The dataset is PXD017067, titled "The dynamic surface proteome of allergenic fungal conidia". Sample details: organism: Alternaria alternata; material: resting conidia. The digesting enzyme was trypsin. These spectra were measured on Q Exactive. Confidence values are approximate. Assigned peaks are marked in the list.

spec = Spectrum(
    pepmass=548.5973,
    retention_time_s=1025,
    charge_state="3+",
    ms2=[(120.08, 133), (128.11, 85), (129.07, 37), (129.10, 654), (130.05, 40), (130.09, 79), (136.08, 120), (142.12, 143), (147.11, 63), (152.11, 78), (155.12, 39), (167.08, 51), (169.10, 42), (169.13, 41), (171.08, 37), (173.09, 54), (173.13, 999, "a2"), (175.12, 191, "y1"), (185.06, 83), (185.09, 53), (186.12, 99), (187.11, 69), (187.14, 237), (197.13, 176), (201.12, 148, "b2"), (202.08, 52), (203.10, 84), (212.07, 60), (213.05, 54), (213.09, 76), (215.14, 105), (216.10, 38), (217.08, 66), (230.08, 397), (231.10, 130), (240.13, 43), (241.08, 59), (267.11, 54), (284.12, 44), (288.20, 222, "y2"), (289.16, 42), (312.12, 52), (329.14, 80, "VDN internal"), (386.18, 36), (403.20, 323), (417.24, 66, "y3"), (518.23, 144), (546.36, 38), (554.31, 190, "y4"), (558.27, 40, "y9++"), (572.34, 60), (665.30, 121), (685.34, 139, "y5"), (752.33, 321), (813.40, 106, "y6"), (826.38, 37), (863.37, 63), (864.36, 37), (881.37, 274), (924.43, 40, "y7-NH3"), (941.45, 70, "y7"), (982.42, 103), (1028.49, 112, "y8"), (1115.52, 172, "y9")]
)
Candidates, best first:
#1 TVDNVSSQQMHEIR: 0.99
Modifications: none | Calculated monoisotopic mass: 1642.7733 Da | Precursor error: -2.0 ppm | Backbone bonds with an ion: 10 of 13 | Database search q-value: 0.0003 | Termini: one end was not made by the enzyme | Order not shown by the fragments: T1-V2, D3-V5